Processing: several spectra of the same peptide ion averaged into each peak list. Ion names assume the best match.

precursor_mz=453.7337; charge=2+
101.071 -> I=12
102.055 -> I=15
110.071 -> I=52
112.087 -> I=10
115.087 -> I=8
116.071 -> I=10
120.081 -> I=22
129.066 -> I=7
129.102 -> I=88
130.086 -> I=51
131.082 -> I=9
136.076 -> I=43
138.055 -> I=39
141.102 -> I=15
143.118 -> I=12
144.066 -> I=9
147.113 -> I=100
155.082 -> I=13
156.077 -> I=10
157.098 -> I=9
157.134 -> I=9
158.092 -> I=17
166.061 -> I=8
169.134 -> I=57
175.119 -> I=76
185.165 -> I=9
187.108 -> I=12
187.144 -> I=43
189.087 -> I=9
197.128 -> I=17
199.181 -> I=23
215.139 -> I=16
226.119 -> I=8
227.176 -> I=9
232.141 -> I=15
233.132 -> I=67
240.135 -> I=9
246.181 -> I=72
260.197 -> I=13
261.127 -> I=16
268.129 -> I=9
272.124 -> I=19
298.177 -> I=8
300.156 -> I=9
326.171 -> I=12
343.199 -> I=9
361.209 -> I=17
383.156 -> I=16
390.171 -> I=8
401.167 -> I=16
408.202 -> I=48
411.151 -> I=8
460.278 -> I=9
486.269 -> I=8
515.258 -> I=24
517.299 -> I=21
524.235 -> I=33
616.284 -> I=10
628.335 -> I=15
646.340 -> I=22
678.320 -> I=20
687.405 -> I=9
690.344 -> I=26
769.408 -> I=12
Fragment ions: y1 +K at 147.113; y2 +V at 246.181; y3 +D at 361.209; y4 +V at 460.278; y5 +G at 517.299; y6 +E at 646.340; b2 +M[Oxidation]L at 261.127; b3 +E at 390.171; y1-H2O at 129.102; y1-NH3 at 130.086; y3-H2O at 343.199; y6-H2O at 628.335; b2-CH4SO at 197.128; b3-CH4SO at 326.171; a2 at 233.132; GVD internal at 272.124; LEG internal at 300.156; EGVD internal at 401.167; Imm-E at 102.055
First choice: M[Oxidation]LEGVDVK [confident]
Formula: C38H67N9O14S
Backbone bonds with an ion: 6 of 7
Order taken from the database: M1-L2

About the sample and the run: The sample material stems from Escherichia coli. MS2 fragmentation method: HCD.